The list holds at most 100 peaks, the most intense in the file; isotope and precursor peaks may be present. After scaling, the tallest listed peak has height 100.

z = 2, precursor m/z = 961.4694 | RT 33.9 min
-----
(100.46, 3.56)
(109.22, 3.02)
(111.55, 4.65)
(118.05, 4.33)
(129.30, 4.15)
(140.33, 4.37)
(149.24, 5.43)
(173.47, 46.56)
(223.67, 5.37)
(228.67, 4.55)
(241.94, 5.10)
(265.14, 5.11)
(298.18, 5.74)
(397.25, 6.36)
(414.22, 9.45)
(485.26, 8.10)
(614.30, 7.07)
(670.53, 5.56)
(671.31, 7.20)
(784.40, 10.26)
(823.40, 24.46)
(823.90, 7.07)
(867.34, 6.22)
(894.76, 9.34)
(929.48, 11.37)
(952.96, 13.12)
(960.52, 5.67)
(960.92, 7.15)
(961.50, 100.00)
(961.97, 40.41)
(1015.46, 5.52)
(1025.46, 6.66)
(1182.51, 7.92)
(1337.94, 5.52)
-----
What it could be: {"YLHAEGLIDGSNM[Oxidation]TVTGK": "strong, 90%"}
Modifications: oxidation on M13; Share of listed intensity explained: 26%; Bond coverage: 7 of 17; Source protein: dihydroxy-acid dehydratase (ilv3, B6K5X3); Protein's organism: Schizosaccharomyces japonicus; Neutral mass: 1920.924 Da; Stretches of unproven order: Y1-L2, D9-K18
Assigned peaks: y10 1025.46, y16++ 823.40, b3 414.22, b4 485.26, b5 614.30, b6 671.31, b7 784.40, prec-CH4SO++ 929.48, prec-NH3++ 952.96, y16++ isotope 823.90

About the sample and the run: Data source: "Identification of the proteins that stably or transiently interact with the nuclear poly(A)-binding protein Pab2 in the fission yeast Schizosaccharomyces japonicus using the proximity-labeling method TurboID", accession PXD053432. The biological source of the sample is Schizosaccharomyces japonicus. The sample: material: vegetative cells; genotype: Pab2-TurboID fusion; treatment: bait: Pab2-TurboID proximity labeling; extract: streptavidin enrichment of biotinylated proteins. Digestion protease: trypsin. Instrument: Orbitrap Fusion; fragmentation: HCD.